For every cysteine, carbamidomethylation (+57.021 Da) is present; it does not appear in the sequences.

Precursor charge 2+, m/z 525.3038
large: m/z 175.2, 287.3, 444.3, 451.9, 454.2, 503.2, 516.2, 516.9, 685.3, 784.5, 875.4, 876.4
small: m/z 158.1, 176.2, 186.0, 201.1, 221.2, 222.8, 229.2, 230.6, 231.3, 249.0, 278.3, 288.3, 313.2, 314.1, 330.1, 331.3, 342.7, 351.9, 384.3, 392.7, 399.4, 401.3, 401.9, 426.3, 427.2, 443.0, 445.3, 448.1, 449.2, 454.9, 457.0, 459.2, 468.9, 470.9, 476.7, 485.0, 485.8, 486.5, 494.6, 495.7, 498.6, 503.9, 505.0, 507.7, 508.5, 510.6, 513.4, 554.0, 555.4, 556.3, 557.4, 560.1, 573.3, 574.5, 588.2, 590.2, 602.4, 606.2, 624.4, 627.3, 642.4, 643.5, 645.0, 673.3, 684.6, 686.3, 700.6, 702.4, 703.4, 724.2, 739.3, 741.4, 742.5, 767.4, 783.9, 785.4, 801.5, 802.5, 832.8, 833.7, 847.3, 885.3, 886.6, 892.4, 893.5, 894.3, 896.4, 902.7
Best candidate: FTVEELRR
Certainty: confident
Competing matches: -
Elemental formula: C46H76N14O14 | Mass error: +25.2 ppm | Bond coverage: 6 of 7 | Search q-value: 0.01 | Neutral mass: 1048.593 Da | Order not fixed by the main ion series: L6-R7
What each peak is: y1-NH3 158.1; y1 175.2; a2 221.2; b2 249.0; y4^2 287.3; y2-H2O 313.2; y2-NH3 314.1; b3-H2O 330.1; y6^2 401.3; y3-H2O 426.3; y3-NH3 427.2; y3 444.3; y3 13C 445.3; y7^2 451.9; b4-H2O 459.2; prec-H2O^2 516.2; y4-H2O 555.4; y4-NH3 556.3; y4-NH3 13C 557.4; y4 573.3; b5-H2O 588.2; b5 606.2; y5-NH3 685.3; y5-NH3 13C 686.3; y5 702.4; y5 13C 703.4; y6 801.5; y6 13C 802.5; b7 875.4; b7 13C 876.4

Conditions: Sample species: Oryza sativa. Recorded for this sample: material: undifferentiated cultured cells; extract: tryptic digest; fraction: SCX fraction 5. Digest: trypsin. The measurements were made on LTQ Orbitrap. Expect fragment mass errors of up to 0.5 m/z.